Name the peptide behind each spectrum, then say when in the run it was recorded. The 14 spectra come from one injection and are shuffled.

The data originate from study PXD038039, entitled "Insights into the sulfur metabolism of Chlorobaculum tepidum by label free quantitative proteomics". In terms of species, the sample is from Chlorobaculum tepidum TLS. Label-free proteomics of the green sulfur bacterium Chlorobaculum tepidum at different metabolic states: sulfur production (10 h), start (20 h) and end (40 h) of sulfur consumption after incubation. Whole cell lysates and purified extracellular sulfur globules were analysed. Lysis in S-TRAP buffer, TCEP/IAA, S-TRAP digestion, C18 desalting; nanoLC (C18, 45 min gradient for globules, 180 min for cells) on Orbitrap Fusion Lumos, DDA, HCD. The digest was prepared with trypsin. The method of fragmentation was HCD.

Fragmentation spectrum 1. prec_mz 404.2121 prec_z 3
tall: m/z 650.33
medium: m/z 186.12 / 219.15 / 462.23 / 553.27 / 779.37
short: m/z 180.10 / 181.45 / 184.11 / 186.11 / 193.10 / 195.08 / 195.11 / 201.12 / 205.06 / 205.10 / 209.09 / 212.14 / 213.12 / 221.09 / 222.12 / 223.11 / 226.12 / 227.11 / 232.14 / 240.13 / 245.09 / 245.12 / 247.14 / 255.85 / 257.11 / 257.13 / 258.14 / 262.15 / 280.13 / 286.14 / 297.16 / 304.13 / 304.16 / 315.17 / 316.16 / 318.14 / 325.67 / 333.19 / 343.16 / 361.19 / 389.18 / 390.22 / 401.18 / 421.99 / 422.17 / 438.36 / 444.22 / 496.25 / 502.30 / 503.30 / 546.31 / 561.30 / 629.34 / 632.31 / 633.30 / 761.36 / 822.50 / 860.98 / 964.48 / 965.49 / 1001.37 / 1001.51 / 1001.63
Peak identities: 262.15 y2 +SR, 333.19 y3 +A, 496.25 y4 +Y, 553.27 y5 +G, 650.33 y6 +P, 325.67 y6(2+), 779.37 y7 +E, 964.48 y9 +GK, 247.14 b2 +VF, 304.16 b3 +G, 561.30 b5 +KE, 245.12 y2-NH3, 316.16 y3-NH3, 632.31 y6-H2O, 633.30 y6-NH3, 761.36 y7-H2O, 219.15 a2, 186.12 internal-GK, 193.10 internal-GY-CO, 205.10 internal-FG, 221.09 internal-GY, 240.13 internal-KE-H2O, 258.14 internal-KE, 297.16 internal-GKE-H2O, 315.17 internal-GKE, 318.14 internal-PGY, 389.18 internal-PGYA, 462.23 internal-FGKE
Interpretation: VFGKEPGYASR
Confidence in the match: 99%
Elution time: 54.5 minutes

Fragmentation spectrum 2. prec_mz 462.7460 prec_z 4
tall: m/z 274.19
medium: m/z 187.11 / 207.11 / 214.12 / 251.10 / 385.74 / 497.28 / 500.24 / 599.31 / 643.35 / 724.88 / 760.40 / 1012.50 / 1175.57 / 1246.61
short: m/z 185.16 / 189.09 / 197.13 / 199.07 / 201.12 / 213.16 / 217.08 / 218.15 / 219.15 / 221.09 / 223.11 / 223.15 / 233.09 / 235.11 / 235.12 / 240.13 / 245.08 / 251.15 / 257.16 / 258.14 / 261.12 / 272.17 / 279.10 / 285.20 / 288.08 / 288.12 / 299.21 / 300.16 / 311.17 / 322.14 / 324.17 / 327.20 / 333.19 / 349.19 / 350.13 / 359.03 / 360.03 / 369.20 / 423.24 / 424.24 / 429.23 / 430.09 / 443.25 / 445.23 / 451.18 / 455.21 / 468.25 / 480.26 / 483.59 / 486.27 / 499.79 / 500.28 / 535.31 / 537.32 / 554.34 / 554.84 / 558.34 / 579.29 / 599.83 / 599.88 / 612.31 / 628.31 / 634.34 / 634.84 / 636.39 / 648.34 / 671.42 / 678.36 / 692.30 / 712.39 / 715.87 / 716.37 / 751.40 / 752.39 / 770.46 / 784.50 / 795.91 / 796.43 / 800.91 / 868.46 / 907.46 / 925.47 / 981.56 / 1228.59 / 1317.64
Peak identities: 274.19 y2 +VR, 486.27 y4 +PD, 770.46 y6 +KR, 385.74 y6(2+), 443.25 y7(2+) +D, 499.79 y8(2+) +L, 535.31 y9(2+) +A, 599.83 y10(2+) +E, 643.35 y11(2+) +S, 429.23 y11(3+), 724.88 y12(2+) +Y, 483.59 y12(3+), 760.40 y13(2+) +A, 795.91 y14(2+) +A, 187.11 b2 +SV, 258.14 b3 +A, 257.16 y2-NH3, 468.25 y4-H2O, 868.46 y7-NH3, 981.56 y8-NH3, 634.34 y11-H2O(2+), 634.84 y11-NH3(2+), 715.87 y12-H2O(2+), 240.13 b3-H2O, 311.17 b4-H2O, 189.09 internal-SE-CO, 199.07 internal-SE-H2O, 207.11 internal-AY-CO, 214.12 internal-AAA, 217.08 internal-SE, 223.11 internal-YS-CO, 233.09 internal-YS-H2O, 235.11 internal-AY, 251.10 internal-YS, 285.20 internal-KR, 288.12 internal-SEA, 300.16 internal-ALD, 322.14 internal-AYS, 451.18 internal-AYSE, 497.28 internal-DKRP, 716.37 y12-H2O(2+) 13C
Interpretation: SVAAAYSEALDKRPDVR
Confidence in the match: 99%
Elution time: 87.3 minutes

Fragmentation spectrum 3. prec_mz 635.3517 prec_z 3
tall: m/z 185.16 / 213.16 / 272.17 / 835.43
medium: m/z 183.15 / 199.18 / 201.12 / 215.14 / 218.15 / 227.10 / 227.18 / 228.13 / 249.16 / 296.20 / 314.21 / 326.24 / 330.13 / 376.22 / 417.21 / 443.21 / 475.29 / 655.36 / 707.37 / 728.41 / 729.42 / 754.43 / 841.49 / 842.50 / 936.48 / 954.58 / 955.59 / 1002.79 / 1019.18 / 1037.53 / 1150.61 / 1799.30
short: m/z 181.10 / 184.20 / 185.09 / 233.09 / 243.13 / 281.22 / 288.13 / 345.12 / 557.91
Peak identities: 218.15 y2 +AK, 376.22 y4 +SA, 475.29 y5 +V, 707.37 y7 +TM, 835.43 y9 +GA, 936.48 y10 +T, 1037.53 y11 +T, 1150.61 y12 +L, 213.16 b2 +VL, 326.24 b3 +L, 655.36 b6 +VDD, 754.43 b7 +V, 201.12 y2-NH3, 185.16 a2, 199.18 internal-LL-CO, 215.14 internal-LT, 227.18 internal-LL, 296.20 internal-VLT-H2O, 314.21 internal-VLT, 330.13 internal-VDD, 443.21 internal-LVDD
Interpretation: VLLVDDVLTTGATMVSAAK
Confidence in the match: 99%
Elution time: 174.4 minutes

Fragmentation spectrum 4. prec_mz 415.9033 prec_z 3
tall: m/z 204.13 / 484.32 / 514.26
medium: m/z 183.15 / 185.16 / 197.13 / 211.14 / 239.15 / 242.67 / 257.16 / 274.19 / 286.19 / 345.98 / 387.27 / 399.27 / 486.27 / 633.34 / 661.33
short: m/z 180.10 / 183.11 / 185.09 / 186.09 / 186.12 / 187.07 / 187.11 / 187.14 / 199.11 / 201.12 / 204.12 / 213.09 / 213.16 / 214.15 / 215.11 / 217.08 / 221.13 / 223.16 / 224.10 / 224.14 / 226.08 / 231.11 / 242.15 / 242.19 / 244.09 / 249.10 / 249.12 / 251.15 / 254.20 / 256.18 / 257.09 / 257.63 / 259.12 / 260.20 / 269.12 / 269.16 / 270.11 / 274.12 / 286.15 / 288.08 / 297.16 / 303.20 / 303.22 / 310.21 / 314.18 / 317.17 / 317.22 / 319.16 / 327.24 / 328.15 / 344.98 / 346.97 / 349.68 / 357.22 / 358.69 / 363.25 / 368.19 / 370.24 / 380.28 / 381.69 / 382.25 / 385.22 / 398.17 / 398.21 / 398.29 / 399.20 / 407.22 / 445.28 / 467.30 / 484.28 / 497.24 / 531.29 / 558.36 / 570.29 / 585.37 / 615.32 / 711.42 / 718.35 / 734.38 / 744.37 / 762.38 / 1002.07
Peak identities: 274.19 y2 +VR, 387.27 y3 +L, 484.32 y4 +P, 242.67 y4(2+), 585.37 y5 +T, 256.18 b2 +VR, 385.22 b3 +E, 514.26 b4 +E, 257.63 b4(2+), 661.33 b5 +F, 762.38 b6 +T, 381.69 b6(2+), 257.16 y2-NH3, 370.24 y3-NH3, 467.30 y4-NH3, 239.15 b2-NH3, 368.19 b3-NH3, 497.24 b4-NH3, 249.12 b4-NH3(2+), 744.37 b6-H2O, 357.22 a3, 486.27 a4, 633.34 a5, 734.38 a6, 183.15 internal-PL-CO, 185.16 internal-LV-CO, 199.11 internal-TP, 211.14 internal-PL, 213.16 internal-LV, 286.15 internal-RE, 310.21 internal-PLV
Interpretation: VREEFTPLVR
Confidence in the match: 99%
Elution time: 93.3 minutes

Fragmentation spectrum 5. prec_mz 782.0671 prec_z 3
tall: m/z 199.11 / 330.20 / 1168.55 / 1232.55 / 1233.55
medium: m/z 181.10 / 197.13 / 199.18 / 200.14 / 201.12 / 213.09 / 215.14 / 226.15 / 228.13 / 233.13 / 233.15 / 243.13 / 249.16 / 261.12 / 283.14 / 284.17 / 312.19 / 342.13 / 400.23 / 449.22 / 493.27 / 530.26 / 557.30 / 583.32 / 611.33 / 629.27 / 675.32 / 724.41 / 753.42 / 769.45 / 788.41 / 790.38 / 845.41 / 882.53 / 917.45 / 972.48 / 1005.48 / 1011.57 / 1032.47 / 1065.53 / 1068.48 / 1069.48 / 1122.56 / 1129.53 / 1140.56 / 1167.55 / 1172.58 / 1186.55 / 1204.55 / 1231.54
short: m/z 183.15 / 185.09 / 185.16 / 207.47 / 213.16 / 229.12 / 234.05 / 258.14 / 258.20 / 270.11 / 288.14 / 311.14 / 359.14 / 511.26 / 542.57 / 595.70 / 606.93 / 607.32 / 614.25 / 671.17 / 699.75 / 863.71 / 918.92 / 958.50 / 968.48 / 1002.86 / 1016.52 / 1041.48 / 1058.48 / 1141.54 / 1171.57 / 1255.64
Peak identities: 400.23 y3 +PQR, 675.32 y5 +M(ox)Q, 788.41 y6 +I, 917.45 y7 +E, 1032.47 y8 +D, 1129.53 y9 +P, 1186.55 y10 +G, 769.45 b7, 882.53 b8 +I, 1011.57 b9 +E, 511.26 y4-NH3, 611.33 y5-CH4SO, 724.41 y6-CH4SO, 968.48 y8-CH4SO, 1065.53 y9-CH4SO, 1122.56 y10-CH4SO, 1168.55 y10-H2O
Interpretation: KLLEDGLIEFGPDEIM(ox)QPQR
Confidence in the match: 99%
Elution time: 148.4 minutes

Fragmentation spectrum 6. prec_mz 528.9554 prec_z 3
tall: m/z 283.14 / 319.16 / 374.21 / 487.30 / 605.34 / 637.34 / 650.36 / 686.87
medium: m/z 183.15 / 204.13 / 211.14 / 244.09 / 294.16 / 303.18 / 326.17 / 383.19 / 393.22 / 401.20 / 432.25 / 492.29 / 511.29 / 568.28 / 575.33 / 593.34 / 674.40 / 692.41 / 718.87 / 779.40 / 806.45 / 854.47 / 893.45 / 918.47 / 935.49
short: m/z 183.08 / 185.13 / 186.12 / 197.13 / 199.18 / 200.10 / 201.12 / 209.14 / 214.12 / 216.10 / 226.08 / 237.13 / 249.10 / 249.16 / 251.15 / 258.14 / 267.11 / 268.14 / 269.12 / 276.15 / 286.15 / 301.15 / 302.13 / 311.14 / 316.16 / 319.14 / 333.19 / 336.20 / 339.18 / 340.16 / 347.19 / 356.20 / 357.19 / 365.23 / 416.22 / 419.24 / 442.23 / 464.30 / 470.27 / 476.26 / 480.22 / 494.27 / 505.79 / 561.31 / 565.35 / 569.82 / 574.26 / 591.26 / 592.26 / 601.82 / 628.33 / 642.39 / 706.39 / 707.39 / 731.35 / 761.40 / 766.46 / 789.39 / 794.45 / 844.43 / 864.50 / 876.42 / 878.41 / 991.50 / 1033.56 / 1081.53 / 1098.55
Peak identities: 303.18 y2 +QR, 374.21 y3 +A, 487.30 y4 +L, 650.36 y5 +Y, 779.40 y6 +E, 893.45 y7 +N, 294.16 b3 +GVH, 393.22 b4 +V, 492.29 b5 +V, 593.34 b6 +T, 692.41 b7 +V, 806.45 b8 +N, 935.49 b9 +E, 1098.55 b10 +Y, 286.15 y2-NH3, 356.20 y3-H2O, 357.19 y3-NH3, 470.27 y4-NH3, 761.40 y6-H2O, 876.42 y7-NH3, 276.15 b3-H2O, 575.33 b6-H2O, 674.40 b7-H2O, 918.47 b9-NH3, 1081.53 b10-NH3, 365.23 a4, 464.30 a5, 565.35 a6, 185.13 internal-LA, 186.12 internal-VN-CO, 200.10 internal-AQ, 201.12 internal-VT, 209.14 internal-VH-CO, 214.12 internal-VN, 216.10 internal-NE-CO, 226.08 internal-NE-H2O, 237.13 internal-VH, 244.09 internal-NE, 336.20 internal-VHV
Interpretation: GVHVVTVNEYLAQR
Confidence in the match: 99%
Elution time: 104.4 minutes

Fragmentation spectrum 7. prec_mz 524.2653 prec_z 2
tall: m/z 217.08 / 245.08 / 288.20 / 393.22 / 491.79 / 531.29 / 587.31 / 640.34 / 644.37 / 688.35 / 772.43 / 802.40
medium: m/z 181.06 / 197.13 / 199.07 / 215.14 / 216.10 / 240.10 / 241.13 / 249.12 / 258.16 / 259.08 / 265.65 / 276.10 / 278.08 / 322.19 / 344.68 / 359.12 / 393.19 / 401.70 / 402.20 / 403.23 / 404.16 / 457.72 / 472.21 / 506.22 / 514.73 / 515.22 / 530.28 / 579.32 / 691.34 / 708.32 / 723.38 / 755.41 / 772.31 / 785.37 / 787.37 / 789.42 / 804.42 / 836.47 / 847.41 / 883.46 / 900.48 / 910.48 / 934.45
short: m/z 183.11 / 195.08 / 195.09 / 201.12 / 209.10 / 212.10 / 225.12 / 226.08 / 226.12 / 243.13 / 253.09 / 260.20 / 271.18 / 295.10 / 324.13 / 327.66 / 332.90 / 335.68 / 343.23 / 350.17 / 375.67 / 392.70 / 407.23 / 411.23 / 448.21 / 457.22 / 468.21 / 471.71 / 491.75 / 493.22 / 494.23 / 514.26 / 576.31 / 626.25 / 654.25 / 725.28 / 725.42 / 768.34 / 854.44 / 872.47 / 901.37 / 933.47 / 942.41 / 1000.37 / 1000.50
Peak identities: 288.20 y2 +LR, 403.23 y3 +D, 531.29 y4 +Q, 644.37 y5 +L, 772.43 y6 +Q, 276.10 b2 +M(ox)Q, 404.16 b3 +Q, 271.18 y2-NH3, 514.26 y4-NH3, 755.41 y6-NH3, 883.46 y7-NH3, 212.10 b2-CH4SO, 259.08 b2-NH3
Interpretation: M(ox)QQLQDLR
Confidence in the match: 99%
Elution time: 60.1 minutes

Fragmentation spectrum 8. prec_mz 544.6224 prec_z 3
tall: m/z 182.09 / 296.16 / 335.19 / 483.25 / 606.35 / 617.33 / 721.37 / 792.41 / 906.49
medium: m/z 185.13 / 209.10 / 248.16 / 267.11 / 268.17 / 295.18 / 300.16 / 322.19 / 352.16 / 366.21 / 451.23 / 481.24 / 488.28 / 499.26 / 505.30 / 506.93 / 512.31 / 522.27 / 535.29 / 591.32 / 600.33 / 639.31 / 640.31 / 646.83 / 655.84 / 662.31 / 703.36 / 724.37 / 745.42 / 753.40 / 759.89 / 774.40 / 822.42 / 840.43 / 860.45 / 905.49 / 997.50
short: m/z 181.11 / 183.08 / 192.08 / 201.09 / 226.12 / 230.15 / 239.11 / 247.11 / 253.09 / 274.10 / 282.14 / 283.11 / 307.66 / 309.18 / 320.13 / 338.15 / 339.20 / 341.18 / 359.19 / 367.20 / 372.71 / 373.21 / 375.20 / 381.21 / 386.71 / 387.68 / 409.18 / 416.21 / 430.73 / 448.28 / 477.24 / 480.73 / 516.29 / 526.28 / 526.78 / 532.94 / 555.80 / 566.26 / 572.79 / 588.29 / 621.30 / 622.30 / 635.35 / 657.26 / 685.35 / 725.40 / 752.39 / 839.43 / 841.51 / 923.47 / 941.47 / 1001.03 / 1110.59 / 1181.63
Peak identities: 375.20 y3 +AER, 488.28 y4 +L, 617.33 y5 +E, 745.42 y6 +K, 373.21 y6(2+), 860.45 y7 +D, 430.73 y7(2+), 997.50 y8 +H, 499.26 y8(2+), 1110.59 y9 +L, 555.80 y9(2+), 1181.63 y10 +A, 591.32 y10(2+), 655.84 y11(2+) +E, 724.37 y12(2+) +H, 483.25 y12(3+), 759.89 y13(2+) +A, 506.93 y13(3+), 185.13 b2 +LA, 322.19 b3 +H, 451.23 b4 +E, 226.12 b4(2+), 522.27 b5 +A, 635.35 b6 +L, 386.71 b7(2+) +H, 572.79 b10(2+) +DKE, 646.83 y11-H2O(2+), 309.18 b6-H2O(2+), 320.13 internal-AHE-H2O, 338.15 internal-AHE, 409.18 internal-AHEA
Interpretation: LAHEALHDKELAER
Confidence in the match: 99%
Elution time: 62.2 minutes

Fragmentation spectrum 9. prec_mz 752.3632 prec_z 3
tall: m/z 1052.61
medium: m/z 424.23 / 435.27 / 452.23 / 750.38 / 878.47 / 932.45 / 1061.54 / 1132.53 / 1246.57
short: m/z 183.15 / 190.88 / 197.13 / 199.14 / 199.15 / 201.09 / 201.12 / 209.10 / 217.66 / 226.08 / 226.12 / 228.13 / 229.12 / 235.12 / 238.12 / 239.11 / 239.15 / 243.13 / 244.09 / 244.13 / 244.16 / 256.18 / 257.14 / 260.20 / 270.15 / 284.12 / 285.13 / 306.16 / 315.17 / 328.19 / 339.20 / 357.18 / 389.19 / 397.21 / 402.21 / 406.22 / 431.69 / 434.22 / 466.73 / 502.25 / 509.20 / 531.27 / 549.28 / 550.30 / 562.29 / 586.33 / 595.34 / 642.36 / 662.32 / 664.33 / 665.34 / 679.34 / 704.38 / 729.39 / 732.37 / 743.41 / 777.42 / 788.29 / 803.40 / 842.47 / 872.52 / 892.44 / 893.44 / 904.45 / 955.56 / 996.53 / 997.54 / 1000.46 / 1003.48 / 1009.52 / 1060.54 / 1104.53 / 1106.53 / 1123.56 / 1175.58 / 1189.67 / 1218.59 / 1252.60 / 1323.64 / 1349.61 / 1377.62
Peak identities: 435.27 y3 +FIR, 550.30 y4 +D, 679.34 y5 +E, 750.38 y6 +A, 878.47 y7 +K, 1009.52 y8 +M, 1123.56 y9 +N, 562.29 y9(2+), 1252.60 y10 +E, 1323.64 y11 +A, 662.32 y11(2+), 1000.46 y17(2+), 256.18 b2 +VR, 732.37 b6, 803.40 b7 +A, 402.21 b7(2+), 932.45 b8 +E, 466.73 b8(2+), 1003.48 b9 +A, 502.25 b9(2+), 1132.53 b10 +E, 1246.57 b11 +N, 1377.62 b12 +M, 1106.53 y9-NH3, 239.15 b2-NH3, 704.38 a6, 904.45 a8, 1104.53 a10, 1349.61 a12
Interpretation: VRPSYEAEAENMKAEDFIR
Confidence in the match: 99%
Looks chimeric with: VVENPADIGEAM(ox)LK (2+), giving 199.14 b2, 260.20 y2, 328.19 b3, 664.33 y6, 777.42 y7, 892.44 y8, 1060.54 y10
Elution time: 107.5 minutes

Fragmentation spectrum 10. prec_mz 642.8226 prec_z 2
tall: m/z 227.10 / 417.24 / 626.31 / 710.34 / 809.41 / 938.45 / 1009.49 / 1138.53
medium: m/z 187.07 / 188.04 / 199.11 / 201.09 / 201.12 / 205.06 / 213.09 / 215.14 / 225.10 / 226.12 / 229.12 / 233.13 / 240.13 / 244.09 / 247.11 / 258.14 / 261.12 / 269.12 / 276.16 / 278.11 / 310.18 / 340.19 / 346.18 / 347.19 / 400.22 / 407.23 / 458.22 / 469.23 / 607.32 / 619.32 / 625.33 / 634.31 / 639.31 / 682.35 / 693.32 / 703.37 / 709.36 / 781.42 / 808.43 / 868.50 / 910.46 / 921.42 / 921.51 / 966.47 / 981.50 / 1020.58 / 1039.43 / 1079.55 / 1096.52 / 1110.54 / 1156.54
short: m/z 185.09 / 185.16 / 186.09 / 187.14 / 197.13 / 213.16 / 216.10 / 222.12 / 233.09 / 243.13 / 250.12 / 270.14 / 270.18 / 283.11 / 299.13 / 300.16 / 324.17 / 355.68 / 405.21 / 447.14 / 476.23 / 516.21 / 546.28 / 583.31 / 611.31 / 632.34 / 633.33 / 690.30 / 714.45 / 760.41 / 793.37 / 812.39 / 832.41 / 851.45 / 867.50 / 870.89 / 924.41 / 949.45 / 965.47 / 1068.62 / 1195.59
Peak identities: 276.16 y2 +EK, 347.19 y3 +A, 476.23 y4 +E, 639.31 b5, 710.34 b6 +A, 355.68 b6(2+), 809.41 b7 +V, 405.21 b7(2+), 938.45 b8 +E, 1009.49 b9 +A, 1138.53 b10 +E, 258.14 y2-H2O, 458.22 y4-H2O, 832.41 y8-H2O, 693.32 b6-NH3, 921.42 b8-NH3, 611.31 a5, 682.35 a6, 781.42 a7, 910.46 a8, 981.50 a9, 1110.54 a10, 634.31 p-NH3(2+), 300.16 internal-AVE
Interpretation: RMFGFAVEAEK
Confidence in the match: 99%
Elution time: 113.7 minutes

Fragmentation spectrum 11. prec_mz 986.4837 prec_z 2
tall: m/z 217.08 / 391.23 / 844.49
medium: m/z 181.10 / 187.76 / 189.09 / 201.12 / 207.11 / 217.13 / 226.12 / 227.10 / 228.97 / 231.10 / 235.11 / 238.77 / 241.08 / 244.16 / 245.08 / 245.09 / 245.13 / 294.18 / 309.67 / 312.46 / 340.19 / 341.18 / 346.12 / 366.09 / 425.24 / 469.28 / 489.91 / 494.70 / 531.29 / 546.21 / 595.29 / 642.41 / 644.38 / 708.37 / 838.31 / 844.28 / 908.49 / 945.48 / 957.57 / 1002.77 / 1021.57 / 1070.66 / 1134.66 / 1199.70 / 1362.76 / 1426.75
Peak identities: 294.18 y2 +FK, 391.23 y3 +P, 595.29 y5 +GM(ox), 708.37 y6 +L, 908.49 y8 +SL, 1021.57 y9 +L, 1134.66 y10 +L, 1426.75 y12 +YE, 217.08 b2 +TD, 346.12 b3 +E, 546.21 b5 +EA, 838.31 b7 +YE, 531.29 y5-CH4SO, 644.38 y6-CH4SO, 844.49 y8-CH4SO, 957.57 y9-CH4SO, 1070.66 y10-CH4SO, 1199.70 y11-CH4SO, 1362.76 y12-CH4SO, 189.09 a2
Interpretation: TDEEAYELLSLLGM(ox)PFK
Confidence in the match: 99%
Elution time: 186.1 minutes

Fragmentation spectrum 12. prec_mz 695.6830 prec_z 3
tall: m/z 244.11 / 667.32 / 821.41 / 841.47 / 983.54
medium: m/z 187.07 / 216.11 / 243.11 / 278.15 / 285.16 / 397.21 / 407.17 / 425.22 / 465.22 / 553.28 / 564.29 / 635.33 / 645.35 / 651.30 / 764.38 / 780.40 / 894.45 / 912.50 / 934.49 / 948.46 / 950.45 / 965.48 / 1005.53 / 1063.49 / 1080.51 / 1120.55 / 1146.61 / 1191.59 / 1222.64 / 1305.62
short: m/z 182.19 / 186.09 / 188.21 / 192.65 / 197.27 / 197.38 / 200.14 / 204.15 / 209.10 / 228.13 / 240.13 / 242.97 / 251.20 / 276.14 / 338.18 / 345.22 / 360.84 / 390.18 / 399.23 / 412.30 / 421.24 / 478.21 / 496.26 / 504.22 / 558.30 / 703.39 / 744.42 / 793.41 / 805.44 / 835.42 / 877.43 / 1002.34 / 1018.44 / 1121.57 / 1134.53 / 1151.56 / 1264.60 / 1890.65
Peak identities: 278.15 y2 +MK, 425.22 y3 +F, 496.26 y4 +A, 553.28 y5 +G, 667.32 y6 +N, 780.40 y7 +L, 894.45 y8 +N, 965.48 y9 +A, 1080.51 y10 +D, 1151.56 y11 +A, 285.16 b3 +AVN, 564.29 b6 +AAH, 635.33 b7 +A, 821.41 b8 +W, 934.49 b9 +L, 1005.53 b10 +A, 1120.55 b11 +D, 1191.59 b12 +A, 1305.62 b13 +N, 948.46 y9-NH3, 1063.49 y10-NH3, 1134.53 y11-NH3, 338.18 b4-H2O, 793.41 a8, 186.09 internal-NA, 187.07 internal-AD, 200.14 internal-NL-CO, 209.10 internal-AH, 228.13 internal-NL, 243.11 internal-NGA, 276.14 internal-GAF, 390.18 internal-NGAF, 407.17 internal-GAFM
Interpretation: AVNAAHAWLADANLNGAFMK
Confidence in the match: 99%
Elution time: 143.5 minutes

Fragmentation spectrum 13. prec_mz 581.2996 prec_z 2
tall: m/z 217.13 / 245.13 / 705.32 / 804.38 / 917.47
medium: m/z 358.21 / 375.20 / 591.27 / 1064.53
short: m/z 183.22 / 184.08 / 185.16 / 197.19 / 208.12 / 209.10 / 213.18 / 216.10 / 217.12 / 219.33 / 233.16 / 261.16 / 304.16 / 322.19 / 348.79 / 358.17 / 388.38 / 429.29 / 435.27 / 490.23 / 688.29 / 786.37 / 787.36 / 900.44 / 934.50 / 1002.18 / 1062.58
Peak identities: 304.16 y2 +ER, 375.20 y3 +A, 490.23 y4 +D, 591.27 y5 +T, 705.32 y6 +N, 804.38 y7 +V, 917.47 y8 +I, 1064.53 y9 +F, 245.13 b2 +PF, 358.21 b3 +I, 358.17 y3-NH3, 688.29 y6-NH3, 786.37 y7-H2O, 787.36 y7-NH3, 900.44 y8-NH3, 217.13 a2, 216.10 internal-NT, 233.16 internal-FI-CO, 261.16 internal-FI
Interpretation: PFIVNTDAER
Confidence in the match: 99%
Elution time: 82.5 minutes

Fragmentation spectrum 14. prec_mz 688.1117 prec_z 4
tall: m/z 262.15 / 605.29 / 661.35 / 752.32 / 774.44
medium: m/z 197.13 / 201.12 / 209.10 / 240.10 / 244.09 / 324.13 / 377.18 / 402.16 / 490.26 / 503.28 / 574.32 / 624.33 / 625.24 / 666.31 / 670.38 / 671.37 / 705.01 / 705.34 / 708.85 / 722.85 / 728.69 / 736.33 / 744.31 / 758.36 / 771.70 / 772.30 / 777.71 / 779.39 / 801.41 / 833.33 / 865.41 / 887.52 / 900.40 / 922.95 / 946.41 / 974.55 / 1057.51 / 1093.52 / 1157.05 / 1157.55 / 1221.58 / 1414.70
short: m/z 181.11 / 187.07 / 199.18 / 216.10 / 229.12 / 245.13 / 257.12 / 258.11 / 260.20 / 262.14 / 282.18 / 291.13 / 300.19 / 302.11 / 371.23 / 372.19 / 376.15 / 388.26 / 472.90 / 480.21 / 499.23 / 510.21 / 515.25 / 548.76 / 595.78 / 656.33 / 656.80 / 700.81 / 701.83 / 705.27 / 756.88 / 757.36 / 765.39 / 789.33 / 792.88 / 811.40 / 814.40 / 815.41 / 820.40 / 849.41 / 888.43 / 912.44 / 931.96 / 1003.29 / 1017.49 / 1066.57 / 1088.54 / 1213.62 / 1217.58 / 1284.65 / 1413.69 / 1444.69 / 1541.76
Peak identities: 260.20 y2 +LK, 388.26 y3 +Q, 503.28 y4 +D, 574.32 y5 +A, 661.35 y6 +S, 774.44 y7 +L, 887.52 y8 +L, 974.55 y9 +S, 705.27 b5, 833.33 b6 +Q, 946.41 b7 +I, 666.31 b10(2+) +KEQ, 1444.69 b11 +I, 722.85 b11(2+), 779.39 b12(2+) +I, 888.43 b14(2+) +AF, 931.96 b15(2+) +S, 371.23 y3-NH3, 922.95 b15-H2O(2+), 402.16 internal-SADQ
Interpretation: M(ox)EQYHQIKEQIIAFSLLSADQLK
Confidence in the match: 99%
Elution time: 171.6 minutes